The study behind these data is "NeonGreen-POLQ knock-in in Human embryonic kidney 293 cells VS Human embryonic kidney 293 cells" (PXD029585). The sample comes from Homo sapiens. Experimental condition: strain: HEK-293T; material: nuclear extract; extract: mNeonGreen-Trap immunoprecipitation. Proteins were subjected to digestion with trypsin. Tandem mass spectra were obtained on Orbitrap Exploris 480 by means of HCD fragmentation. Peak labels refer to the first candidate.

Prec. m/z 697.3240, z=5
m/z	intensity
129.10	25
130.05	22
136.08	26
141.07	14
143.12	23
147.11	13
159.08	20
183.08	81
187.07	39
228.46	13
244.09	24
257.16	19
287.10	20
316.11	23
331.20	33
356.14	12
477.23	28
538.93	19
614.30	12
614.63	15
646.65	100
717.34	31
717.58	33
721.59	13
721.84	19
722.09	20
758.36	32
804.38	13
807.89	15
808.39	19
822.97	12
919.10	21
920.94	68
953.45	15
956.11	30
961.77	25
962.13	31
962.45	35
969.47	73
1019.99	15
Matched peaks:
  129.10 y1-18
  130.05 b1
  147.11 y1
  159.08 internal AD-28
  183.08 b2-18
  187.07 internal AD
  244.09 internal QD
  287.10 internal DGGG
  316.11 b3
  331.20 y3
  477.23 y8^2
  538.93 y14^3
  614.30 y16^3
  614.63 y16^3+i
  646.65 y17^3
  758.36 y13^2
  804.38 y21^3
  807.89 y14^2
  808.39 y14^2+i
  919.10 y24^3
  920.94 y16^2
  953.45 y8
  969.47 y17^2
  1019.99 y18^2
First choice: [Acetyl]-SADGGGIQDTQDKETPPEVPDRGHPHQEMPSK [strong, 90%]
Formula: C144H224N44O55S
Calculated mass: 3481.5804 Da
Cleavages seen: 12 of 31
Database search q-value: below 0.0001
Source protein: Transcriptional repressor RHIT (ZNF205, O95201)
Protein positions: 2-33
Taxon: Homo sapiens
Order taken from the database: A2-D3, G4-Q8, D9-Q11, D12-E14, P17-E18, P20-H24, P25-M29, P30-S31